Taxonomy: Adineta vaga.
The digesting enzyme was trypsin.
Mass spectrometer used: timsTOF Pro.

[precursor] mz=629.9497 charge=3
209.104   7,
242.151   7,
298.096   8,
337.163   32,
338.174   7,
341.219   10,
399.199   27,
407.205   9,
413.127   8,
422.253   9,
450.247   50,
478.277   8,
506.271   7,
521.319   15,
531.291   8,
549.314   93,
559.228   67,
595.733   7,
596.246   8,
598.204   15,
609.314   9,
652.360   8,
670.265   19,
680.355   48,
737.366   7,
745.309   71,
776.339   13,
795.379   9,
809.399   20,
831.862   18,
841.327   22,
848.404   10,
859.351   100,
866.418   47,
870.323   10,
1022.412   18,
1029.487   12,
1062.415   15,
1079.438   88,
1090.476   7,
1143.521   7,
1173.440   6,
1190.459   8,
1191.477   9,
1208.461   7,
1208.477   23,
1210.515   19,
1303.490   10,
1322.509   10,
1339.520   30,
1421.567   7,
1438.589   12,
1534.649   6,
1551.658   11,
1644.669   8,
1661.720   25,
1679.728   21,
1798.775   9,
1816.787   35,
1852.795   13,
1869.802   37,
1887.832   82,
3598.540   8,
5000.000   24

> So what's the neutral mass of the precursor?
M = (m/z − 1.00728) × 3 = 1886.827 Da.

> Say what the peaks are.
399.20 -> y3 +HDK | 559.23 -> y4 +C[Carbamidomethyl] | 745.31 -> y5 +W | 859.35 -> y6 +N | 1022.41 -> y7 +Y | 1079.44 -> y8 +G | 1208.48 -> y9 +E | 1339.52 -> y10 +M | 670.27 -> y10++ | 1438.59 -> y11 +V | 1551.66 -> y12 +L | 776.34 -> y12++ | 1679.73 -> y13 +Q | 1816.79 -> y14 +H | 209.10 -> b2 +AH | 337.16 -> b3 +Q | 450.25 -> b4 +L | 549.31 -> b5 +V | 680.36 -> b6 +M | 809.40 -> b7 +E | 866.42 -> b8 +G | 1029.49 -> b9 +Y | 1143.52 -> b10 +N | 1062.42 -> y8-NH3 | 1190.46 -> y9-H2O | 595.73 -> y9-H2O++ | 1421.57 -> y11-NH3 | 1534.65 -> y12-NH3 | 1661.72 -> y13-H2O | 831.86 -> y13-NH3++ | 1798.78 -> y14-H2O | 848.40 -> b8-H2O | 422.25 -> a4 | 521.32 -> a5 | 652.36 -> a6 | 1887.83 -> prec | 242.15 -> int QL | 298.10 -> int C[Carbamidomethyl]H | 341.22 -> int QLV | 413.13 -> int C[Carbamidomethyl]HD | 478.28 -> int HQLV

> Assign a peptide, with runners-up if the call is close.
AHQLVMEGYNWC[Carbamidomethyl]HDK
Probability correct: 99%

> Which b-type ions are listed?
b2, b3, b4, b5, b6, b7, b8, b9 and b10.

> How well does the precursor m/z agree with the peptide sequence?
The mass error is +4.3 ppm, as the calculated m/z is 629.9470.

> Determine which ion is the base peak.
The peak at m/z 859.351 belongs to y6, i.e. the last 6 residues (NWCHDK), charge 1+.

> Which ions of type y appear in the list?
y3, y4, y5, y6, y7, y8, y9, y10, y11, y12, y13 and y14.